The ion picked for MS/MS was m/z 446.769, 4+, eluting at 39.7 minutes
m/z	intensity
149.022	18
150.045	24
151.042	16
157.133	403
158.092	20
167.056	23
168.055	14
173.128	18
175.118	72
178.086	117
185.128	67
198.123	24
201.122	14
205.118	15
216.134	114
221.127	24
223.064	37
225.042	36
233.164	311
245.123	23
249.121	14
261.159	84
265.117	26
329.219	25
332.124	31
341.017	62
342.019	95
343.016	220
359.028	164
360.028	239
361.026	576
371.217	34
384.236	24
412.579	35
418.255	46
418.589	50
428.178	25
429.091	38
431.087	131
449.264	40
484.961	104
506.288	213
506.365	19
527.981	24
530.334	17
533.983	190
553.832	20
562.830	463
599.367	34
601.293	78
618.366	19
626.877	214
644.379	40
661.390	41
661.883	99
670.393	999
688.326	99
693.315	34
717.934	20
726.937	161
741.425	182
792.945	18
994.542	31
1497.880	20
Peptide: ALFLSKINRPPVSVSR - 0.99
Modified residues: none | Chemical formula: C81H138N24O21 | Theoretical neutral mass: 1783.0468 Da | Bonds covered: 10 of 15 | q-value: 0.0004 | Precursor neutral mass: 1783.047 Da
Peak identities: y12++ (670.39); y10++ (562.83); a2 (157.13); int. LF-CO (233.16); y11++ (626.88); y9++ (506.29); y14+++ (533.98); y7 (741.43); y13++ (726.94); int. SK (216.13); y13+++ (484.96); y12-NH3++ (661.88); int. LF (261.16); y1 (175.12); b2 (185.13); y11+++ isotope (418.59); y11+++ (418.26); y12-H2O++ (661.39); y8++ (449.26); y6 (644.38); y7++ (371.22); y9-NH3 (994.54); int. LSK (329.22); int. INR (384.24); int. SK-H2O (198.12); y2-NH3 (245.12); y13-H2O++ (717.93); y1-NH3 (158.09); y11-NH3++ (618.37); int. LS-CO (173.13); int. LS (201.12)

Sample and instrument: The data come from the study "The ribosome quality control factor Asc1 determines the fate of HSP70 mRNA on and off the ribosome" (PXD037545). The biological source of the sample is Saccharomyces cerevisiae. Recorded for this sample: strain: BY4741; material: cell lysate; genotype: Asc1-3xFLAG tagged; treatment: heat shock 42°C; time: 1 h; medium: YPD; extract: anti-FLAG immunoprecipitation. Enzyme used for proteolysis: trypsin. Data were collected on Orbitrap Fusion.